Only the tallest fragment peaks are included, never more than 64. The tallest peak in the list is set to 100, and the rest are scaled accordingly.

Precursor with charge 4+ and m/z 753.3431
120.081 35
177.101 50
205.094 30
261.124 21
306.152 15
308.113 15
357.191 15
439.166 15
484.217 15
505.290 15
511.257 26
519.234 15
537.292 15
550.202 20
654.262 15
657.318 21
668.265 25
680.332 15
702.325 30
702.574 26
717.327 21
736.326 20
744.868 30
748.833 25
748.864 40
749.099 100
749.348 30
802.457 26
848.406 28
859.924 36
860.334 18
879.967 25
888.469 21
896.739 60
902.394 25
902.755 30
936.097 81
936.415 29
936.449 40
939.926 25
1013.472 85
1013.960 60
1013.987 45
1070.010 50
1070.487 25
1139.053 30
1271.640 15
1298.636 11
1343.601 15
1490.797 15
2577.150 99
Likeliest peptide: GFTQDDAHIFC(+57.02)TEEQIRDEVNGC(+57.02)IR
Match confidence: fairly confident
Alternatives: none close
Matched intensity: 49% | Cleavages seen: 9 of 24 | Protein: Threonine--tRNA ligase (thrS, Q8XE27) | Position in protein: 378-402 | Organism: Escherichia coli | Neutral mass: 3009.343 Da
Peak identities: 120.081 -> imm F, 177.101 -> a2, 205.094 -> b2, 484.217 -> b9-H2O^2, 680.332 -> y11^2, 702.325 -> y23^4, 702.574 -> y23^4 iso1, 744.868 -> y12^2, 748.833 -> prec-H2O^4, 749.099 -> prec-NH3^4, 749.348 -> prec-NH3^4 iso1, 859.924 -> y14^2, 902.394 -> y22^3, 936.097 -> y23^3, 939.926 -> y15^2, 1013.472 -> y16^2, 1070.010 -> y17^2, 2577.150 -> y21

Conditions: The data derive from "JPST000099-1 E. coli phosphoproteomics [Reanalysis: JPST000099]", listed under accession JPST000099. This one is from Escherichia coli. Experimental condition: extract: phosphopeptide enrichment. Proteolysis: trypsin. The instrument was TripleTOF 5600.